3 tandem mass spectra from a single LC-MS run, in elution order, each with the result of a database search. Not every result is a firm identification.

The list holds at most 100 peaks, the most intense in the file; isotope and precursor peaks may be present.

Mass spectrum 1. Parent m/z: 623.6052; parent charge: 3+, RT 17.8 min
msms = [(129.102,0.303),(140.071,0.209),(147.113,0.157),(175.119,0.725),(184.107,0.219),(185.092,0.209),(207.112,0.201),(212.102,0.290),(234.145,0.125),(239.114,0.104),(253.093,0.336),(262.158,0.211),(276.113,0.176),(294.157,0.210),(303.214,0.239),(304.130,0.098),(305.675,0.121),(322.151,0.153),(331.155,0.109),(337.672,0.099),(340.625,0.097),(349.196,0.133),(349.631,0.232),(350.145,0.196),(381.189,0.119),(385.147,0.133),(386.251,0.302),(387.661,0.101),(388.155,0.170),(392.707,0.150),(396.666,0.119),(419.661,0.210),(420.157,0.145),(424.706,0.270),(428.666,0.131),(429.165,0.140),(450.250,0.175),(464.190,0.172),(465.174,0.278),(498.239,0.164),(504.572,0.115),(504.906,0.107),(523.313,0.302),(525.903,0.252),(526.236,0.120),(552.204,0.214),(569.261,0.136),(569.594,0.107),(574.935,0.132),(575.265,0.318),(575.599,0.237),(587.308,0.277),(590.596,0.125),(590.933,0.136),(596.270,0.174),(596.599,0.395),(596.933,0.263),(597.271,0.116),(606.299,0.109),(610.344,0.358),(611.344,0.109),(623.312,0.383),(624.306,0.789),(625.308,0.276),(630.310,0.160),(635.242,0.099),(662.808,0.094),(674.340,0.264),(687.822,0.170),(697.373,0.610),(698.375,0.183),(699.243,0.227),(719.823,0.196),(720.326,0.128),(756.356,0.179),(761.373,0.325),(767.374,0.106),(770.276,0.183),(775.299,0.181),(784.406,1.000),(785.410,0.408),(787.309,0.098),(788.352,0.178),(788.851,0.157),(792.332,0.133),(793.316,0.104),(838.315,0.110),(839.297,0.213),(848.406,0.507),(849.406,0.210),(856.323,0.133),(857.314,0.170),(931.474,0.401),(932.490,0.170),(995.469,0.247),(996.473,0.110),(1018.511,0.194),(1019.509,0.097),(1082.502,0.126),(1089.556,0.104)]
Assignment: QTHDSM(+15.99)ASFSSSHM(+15.99)KR
Est. probability: 0.99
Annotated peaks:
| m/z | ion |
|---|---|
| 784.406 | y7-CH4SO |
| 175.119 | y1 |
| 697.373 | y6-CH4SO |
| 848.406 | y7 |
| 785.410 | y7-CH4SO isotope |
| 931.474 | y8-CH4SO |
| 610.344 | y5-CH4SO |
| 761.373 | y6 |
| 386.251 | y3-CH4SO |
| 523.313 | y4-CH4SO |
| 212.102 | b2-H2O |
| 465.174 | b4-NH3 |
| 587.308 | y4 |
| 424.706 | y7²⁺ |
| 674.340 | y5 |
| 995.469 | y8 |
| 303.214 | y2 |
| 349.631 | b6-H2O²⁺ |
| 699.243 | b6-NH3 |
| 552.204 | b5-NH3 |
| 262.158 | y4-CH4SO²⁺ |
| 294.157 | y4²⁺ |
| 849.406 | y7 isotope |
| 350.145 | b3-NH3 |
| 1018.511 | y9-CH4SO |
| 770.276 | b7-NH3 |
| 698.375 | y6-CH4SO isotope |
| 276.113 | b5-H2O²⁺ |
| 450.250 | y3 |
| 464.190 | b4-H2O |
| 857.314 | b8-NH3 |
| 498.239 | y8²⁺ |
| 392.707 | y7-CH4SO²⁺ |
| 429.165 | b8-H2O²⁺ isotope |
| 385.147 | b7-H2O²⁺ |
| 856.323 | b8-H2O |
| 428.666 | b8-H2O²⁺ |
| 1082.502 | y9 |
| 305.675 | y5-CH4SO²⁺ |
| 381.189 | y6²⁺ |
| 996.473 | y8 isotope |
| 611.344 | y5-CH4SO isotope |
| 337.672 | y5²⁺ |
| 787.309 | b7 |
| 1019.509 | y9-CH4SO isotope |

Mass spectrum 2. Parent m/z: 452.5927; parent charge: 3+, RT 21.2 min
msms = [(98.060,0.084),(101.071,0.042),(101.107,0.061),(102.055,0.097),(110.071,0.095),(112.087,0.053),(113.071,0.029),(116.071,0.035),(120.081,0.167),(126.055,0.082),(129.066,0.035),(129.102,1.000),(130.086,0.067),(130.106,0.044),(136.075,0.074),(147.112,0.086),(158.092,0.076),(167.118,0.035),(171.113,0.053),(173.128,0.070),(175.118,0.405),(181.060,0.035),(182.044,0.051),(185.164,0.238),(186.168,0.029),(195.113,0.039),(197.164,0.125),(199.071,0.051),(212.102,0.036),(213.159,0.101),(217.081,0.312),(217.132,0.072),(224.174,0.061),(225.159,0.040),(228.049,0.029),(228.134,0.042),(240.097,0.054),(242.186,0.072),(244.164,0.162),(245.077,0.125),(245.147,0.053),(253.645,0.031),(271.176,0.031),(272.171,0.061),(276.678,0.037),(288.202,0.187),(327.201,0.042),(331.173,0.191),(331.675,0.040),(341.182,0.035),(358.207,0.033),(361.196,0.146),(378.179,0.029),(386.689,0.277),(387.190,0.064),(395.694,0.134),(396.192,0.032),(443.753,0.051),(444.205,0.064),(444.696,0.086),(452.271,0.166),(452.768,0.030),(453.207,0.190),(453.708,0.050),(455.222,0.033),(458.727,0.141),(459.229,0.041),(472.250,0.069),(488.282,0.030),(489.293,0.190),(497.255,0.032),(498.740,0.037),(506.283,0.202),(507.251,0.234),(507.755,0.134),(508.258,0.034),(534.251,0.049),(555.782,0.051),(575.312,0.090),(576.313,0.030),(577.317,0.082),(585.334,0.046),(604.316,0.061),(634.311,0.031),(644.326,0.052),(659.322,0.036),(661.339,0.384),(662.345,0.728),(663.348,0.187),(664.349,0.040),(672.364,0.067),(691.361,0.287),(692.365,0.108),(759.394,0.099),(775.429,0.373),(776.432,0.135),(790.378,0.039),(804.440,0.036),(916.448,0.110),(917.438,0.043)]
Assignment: IKQQVSSLNNPK
Est. probability: 0.90
Annotated peaks:
| m/z | ion |
|---|---|
| 129.102 | y1-H2O |
| 244.164 | y2 |
| 759.394 | y7 |
| 147.112 | y1 |
| 242.186 | b2 |
| 472.250 | y4 |
| 130.086 | y1-NH3 |
| 672.364 | y6 |
| 101.107 | immonium K |
| 224.174 | b2-H2O |
| 585.334 | y5 |
| 130.106 | y1-H2O isotope |
| 101.071 | immonium Q |
| 225.159 | b2-NH3 |
| 341.182 | y3-NH3 |
| 358.207 | y3 |
| 455.222 | y4-NH3 |
Apparently also in the isolation window: DEGDKWR/2 at m/z 453.21, with y1 175.118, b2 245.077, y2 361.196, y3 489.293, y4 604.316, y5 661.339, y6 790.378

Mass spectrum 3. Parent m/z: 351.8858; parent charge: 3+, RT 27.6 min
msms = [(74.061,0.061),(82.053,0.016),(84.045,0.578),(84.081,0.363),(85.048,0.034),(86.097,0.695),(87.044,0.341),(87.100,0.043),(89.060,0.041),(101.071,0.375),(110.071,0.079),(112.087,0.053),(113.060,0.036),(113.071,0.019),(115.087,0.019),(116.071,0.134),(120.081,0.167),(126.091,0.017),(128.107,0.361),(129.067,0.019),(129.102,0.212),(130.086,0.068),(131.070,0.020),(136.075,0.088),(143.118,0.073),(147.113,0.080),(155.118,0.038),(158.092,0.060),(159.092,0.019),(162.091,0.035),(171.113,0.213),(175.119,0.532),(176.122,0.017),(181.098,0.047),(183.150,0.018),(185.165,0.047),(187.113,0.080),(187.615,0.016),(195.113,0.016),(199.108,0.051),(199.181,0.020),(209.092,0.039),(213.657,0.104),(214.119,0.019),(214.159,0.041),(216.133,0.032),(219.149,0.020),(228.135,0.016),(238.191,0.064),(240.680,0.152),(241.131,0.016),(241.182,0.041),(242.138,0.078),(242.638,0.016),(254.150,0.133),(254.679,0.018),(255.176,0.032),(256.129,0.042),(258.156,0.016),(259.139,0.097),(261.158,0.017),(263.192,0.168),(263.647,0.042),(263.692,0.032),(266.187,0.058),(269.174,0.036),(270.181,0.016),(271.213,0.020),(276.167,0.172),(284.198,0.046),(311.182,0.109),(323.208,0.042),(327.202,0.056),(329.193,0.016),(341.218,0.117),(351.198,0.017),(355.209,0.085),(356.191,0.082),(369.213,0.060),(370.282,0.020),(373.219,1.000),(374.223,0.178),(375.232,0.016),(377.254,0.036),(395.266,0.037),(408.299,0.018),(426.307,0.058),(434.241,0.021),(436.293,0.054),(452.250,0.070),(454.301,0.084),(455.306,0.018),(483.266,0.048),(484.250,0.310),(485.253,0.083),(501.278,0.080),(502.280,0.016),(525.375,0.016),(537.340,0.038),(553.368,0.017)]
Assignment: INILIGTPGR
Est. probability: 0.75
Annotated peaks:
| m/z | ion |
|---|---|
| 86.097 | immonium L/I |
| 175.119 | y1 |
| 341.218 | b3 |
| 311.182 | y3-H2O |
| 454.301 | b4 |
| 74.061 | immonium T |
| 158.092 | y1-NH3 |
| 426.307 | a4 |
| 436.293 | b4-H2O |
| 112.087 | immonium R-NH3 |
| 87.100 | immonium L/I isotope |
| 323.208 | b3-H2O |
| 455.306 | b4 isotope |
| 176.122 | y1 isotope |
| 228.135 | b2 |
| 329.193 | y3 |

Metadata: The origin of the sample is Saccharomyces cerevisiae. Recorded for this sample: material: purified Dot1p protein (gel band). The peptides come from proteins digested with trypsin. Mass spectrometer used: Q Exactive HF.